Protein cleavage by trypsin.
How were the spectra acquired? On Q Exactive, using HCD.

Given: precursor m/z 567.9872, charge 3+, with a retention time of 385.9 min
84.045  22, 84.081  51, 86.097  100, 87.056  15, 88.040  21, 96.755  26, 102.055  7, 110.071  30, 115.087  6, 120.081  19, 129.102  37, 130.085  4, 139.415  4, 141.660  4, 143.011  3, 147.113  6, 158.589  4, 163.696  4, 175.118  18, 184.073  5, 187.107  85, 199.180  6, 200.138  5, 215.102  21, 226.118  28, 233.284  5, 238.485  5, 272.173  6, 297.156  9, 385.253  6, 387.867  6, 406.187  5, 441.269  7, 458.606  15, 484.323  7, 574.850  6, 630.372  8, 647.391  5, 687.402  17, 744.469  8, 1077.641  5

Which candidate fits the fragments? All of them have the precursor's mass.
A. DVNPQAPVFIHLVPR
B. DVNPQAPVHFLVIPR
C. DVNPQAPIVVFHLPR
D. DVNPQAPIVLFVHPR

B = DVNPQAPVHFLVIPR.

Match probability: 99%
Ion assignments: 175.118 = y1; 272.173 = y2; 385.253 = y3; 484.323 = y4; 744.469 = y6; 441.269 = y7(2+); 1077.641 = y9; 574.850 = y10(2+); 687.402 = y12(2+); 458.606 = y12(3+); 215.102 = b2; 630.372 = y11-17(2+); 88.040 = a1; 187.107 = a2; 226.118 = internal-PQ; 297.156 = internal-PQA; 84.045 = immonium Q-17; 86.097 = immonium L/I; 87.056 = immonium N; 110.071 = immonium H; 120.081 = immonium F